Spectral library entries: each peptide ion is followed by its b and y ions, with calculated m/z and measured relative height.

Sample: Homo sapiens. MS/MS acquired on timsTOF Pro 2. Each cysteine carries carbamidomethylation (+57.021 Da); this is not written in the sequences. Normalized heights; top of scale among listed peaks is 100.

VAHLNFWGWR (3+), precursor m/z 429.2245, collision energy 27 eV
308.172 34 b(3)
361.198 44 y(2)
418.220 100 y(3)
421.256 64 b(4)
535.299 69 b(5)
604.299 58 y(4)
682.367 69 b(6)
751.367 94 y(5)
865.410 37 y(6)
978.494 57 y(7)

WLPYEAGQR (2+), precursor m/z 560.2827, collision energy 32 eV
300.171 59 b(2)
431.236 100 y(4)
560.279 54 y(5)
560.287 53 b(4)
723.342 92 y(6)
760.366 60 b(6)
820.395 44 y(7)
933.479 60 y(8)

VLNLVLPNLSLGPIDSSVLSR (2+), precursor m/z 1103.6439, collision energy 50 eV
262.151 24 y(2)
327.203 65 b(3)
375.235 33 y(3)
440.287 81 b(4)
474.303 40 y(4)
539.355 50 b(5)
561.336 29 y(5)
648.367 22 y(6)
652.439 100 b(6)
749.492 36 b(7)
763.394 30 y(7)
863.535 34 b(8)
876.479 40 y(8)
973.531 26 y(9)
976.619 37 b(9)
1030.553 84 y(10)
1063.651 32 b(10)
1143.637 37 y(11)
1176.735 24 b(11)
1230.669 8 y(12)
1233.757 18 b(12)
1343.753 4 y(13)
1457.796 29 y(14)
1554.849 84 y(15)
1667.933 25 y(16)

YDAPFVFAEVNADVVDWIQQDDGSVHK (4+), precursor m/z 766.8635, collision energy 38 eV
350.135 80 b(3)
563.778 66 y(10)++
594.256 58 b(5)
693.324 77 b(6)
714.331 100 y(12)++
757.348 100 y(7)
763.865 82 y(13)++
813.400 53 y(14)++
840.393 47 b(7)
885.406 62 y(8)
911.430 38 b(8)
963.453 99 y(17)++
1013.465 70 y(9)
1040.472 70 b(9)
1077.509 64 y(19)++
1113.027 74 y(20)++
1126.549 34 y(10)
1312.628 82 y(11)
1526.723 54 y(13)

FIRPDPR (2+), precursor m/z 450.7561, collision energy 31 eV
261.160 18 b(2)
272.172 20 y(2)
417.261 37 b(3)
484.251 14 y(4)
514.314 15 b(4)
629.341 100 b(5)

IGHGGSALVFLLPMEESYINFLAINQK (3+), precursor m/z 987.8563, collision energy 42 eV
389.214 70 y(3)
396.722 100 b(9)++
470.256 65 b(10)++
502.298 46 y(4)
526.798 57 b(11)++
573.336 84 y(5)
583.340 68 b(12)++
655.859 7 y(11)++
693.368 46 b(8)
792.436 72 b(9)
826.429 35 b(16)++
833.488 66 y(7)
869.945 72 b(17)++
898.948 54 y(15)++
939.505 35 b(10)
947.531 25 y(8)
1052.589 71 b(11)
1060.615 35 y(9)
1085.566 85 y(18)++
1165.673 18 b(12)
1195.117 40 b(22)++
1223.678 34 y(10)

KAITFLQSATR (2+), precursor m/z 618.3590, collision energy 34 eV
313.223 85 b(3)
414.271 100 b(4)
434.236 50 y(4)
561.340 76 b(5)
562.294 51 y(5)
674.424 49 b(6)
675.378 50 y(6)
822.447 95 y(7)
923.495 65 y(8)
960.551 37 b(9)
1036.579 79 y(9)
1107.616 77 y(10)

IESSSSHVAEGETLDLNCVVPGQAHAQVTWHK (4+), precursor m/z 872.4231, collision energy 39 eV
657.794 52 b(13)++
680.349 100 y(12)++
714.336 41 b(14)++
728.321 9 b(7)
729.884 37 y(13)++
771.850 93 b(15)++
779.418 25 y(14)++
798.426 19 y(6)
827.389 29 b(8)
828.392 23 b(16)++
859.433 26 y(15)++
885.413 34 b(17)++
898.427 46 b(9)
916.455 21 y(16)++
965.428 44 b(18)++
972.997 22 y(17)++
1006.522 34 y(8)
1014.963 44 b(19)++
1027.469 32 b(10)
1030.510 40 y(18)++
1077.559 11 y(9)
1087.052 25 y(19)++
1213.533 20 b(12)
1314.581 15 b(13)
1330.648 18 y(24)++
1359.692 22 y(12)
1427.665 4 b(14)
1542.692 14 b(15)

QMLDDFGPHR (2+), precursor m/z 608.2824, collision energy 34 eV
373.190 100 b(3)
603.244 27 b(5)
613.320 98 y(5)
728.347 36 y(6)
843.374 44 y(7)
956.458 49 y(8)
1087.499 50 y(9)

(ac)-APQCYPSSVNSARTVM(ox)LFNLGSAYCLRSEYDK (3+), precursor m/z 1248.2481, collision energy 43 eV
1091.506 75 b(19)++
1091.519 72 y(18)++
1142.043 89 y(19)++
1233.521 54 b(11)
1233.557 59 y(9)
1255.594 100 b(23)++
1255.612 88 y(21)++
1337.125 62 b(24)++
1356.149 38 y(23)++
1551.733 16 b(27)++